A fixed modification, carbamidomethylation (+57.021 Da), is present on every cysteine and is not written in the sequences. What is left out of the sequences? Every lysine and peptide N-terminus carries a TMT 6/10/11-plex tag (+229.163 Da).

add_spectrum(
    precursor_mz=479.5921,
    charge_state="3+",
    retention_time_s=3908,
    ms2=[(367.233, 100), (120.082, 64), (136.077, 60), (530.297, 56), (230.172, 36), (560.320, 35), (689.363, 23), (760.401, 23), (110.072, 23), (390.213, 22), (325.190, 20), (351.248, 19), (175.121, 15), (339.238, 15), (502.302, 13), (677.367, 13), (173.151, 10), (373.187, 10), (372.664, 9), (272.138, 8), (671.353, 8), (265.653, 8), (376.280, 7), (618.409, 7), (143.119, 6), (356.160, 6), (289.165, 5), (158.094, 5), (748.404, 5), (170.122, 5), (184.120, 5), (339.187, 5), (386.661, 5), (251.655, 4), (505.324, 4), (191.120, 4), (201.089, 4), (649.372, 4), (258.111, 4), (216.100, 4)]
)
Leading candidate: HYFAEGITNR
How sure: almost certain, 99%
Modified residues: only the fixed ones
Elemental formula: C62[13C]4H98N17[15N]O18
Error: +9.3 ppm
Bond coverage: 8 of 9
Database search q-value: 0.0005
Protein match: ATPase (Dhaf_4737, B8FYY0)
Location: 9-18
Observed mass: 1435.754 Da
Assignments: y1 +R at 175.121, y2 +N at 289.165, y3 +T at 390.213, y5 +GI at 560.320, y6 +E at 689.363, y7 +A at 760.401, b1 +H at 367.233, b1^2 at 184.120, b2 +Y at 530.297, b2^2 at 265.653, b3 +F at 677.367, b3^2 at 339.187, b4 +A at 748.404, y1-NH3 at 158.094, y2-NH3 at 272.138, y3-NH3 at 373.187, y6-H2O at 671.353, a1 at 339.238, a2 at 502.302, a3 at 649.372, int. AE at 201.089, int. TN at 216.100, int. AEG at 258.111, imm H at 110.072, imm F at 120.082, imm Y at 136.077, cleaved tag at 230.172

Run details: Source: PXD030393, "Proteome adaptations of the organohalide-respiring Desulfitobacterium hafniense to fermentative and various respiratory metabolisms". The sample was sourced from Desulfitobacterium hafniense DCB-2. Sample details: strain: DCB-2; material: cells; extract: OFF-Gel peptide fraction; fraction: 09. Cleavage enzyme: trypsin. Instrument used: Orbitrap Fusion Lumos. Fragmentation used: HCD.